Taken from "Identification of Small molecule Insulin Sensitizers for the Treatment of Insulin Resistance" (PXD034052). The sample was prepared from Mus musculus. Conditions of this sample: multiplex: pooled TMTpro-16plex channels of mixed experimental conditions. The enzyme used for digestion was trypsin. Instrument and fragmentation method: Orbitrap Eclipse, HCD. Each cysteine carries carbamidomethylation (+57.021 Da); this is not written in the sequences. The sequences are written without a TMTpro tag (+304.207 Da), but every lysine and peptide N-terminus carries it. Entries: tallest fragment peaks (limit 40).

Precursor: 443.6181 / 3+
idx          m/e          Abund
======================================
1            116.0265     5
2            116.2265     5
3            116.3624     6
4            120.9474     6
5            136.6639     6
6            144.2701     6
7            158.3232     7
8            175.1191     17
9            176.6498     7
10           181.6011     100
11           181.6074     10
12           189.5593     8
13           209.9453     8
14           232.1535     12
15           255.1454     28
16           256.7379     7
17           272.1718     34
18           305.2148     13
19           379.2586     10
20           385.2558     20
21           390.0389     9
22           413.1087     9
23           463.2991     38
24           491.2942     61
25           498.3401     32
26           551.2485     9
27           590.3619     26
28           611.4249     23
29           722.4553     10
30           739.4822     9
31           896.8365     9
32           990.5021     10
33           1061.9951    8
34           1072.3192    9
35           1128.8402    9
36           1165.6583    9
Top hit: WVQLLIPR [99%]
PTMs: only the fixed ones; Molecular formula: C58[13C]7H106N14[15N]2O13; Calculated monoisotopic mass: 1327.8301 Da; Mass error: +1.8 ppm; Share of listed intensity explained: 52%; Protein: Proteasome activator complex subunit 3 (Psme3, P61290); Protein positions: 139-146; Species: Mus musculus; Neutral mass: 1327.832 Da; Peptide ends: one end was not made by the enzyme; Order not shown by the fragments: none
Labelled peaks: y1 = 175.1191, y2 = 272.1718, y3 = 385.2558, y4 = 498.3401, y5 = 611.4249, y6 = 739.4822, b1 = 491.2942, b2 = 590.3619, y2-NH3 = 255.1454, y6-NH3 = 722.4553, a1 = 463.2991, intact tag = 305.2148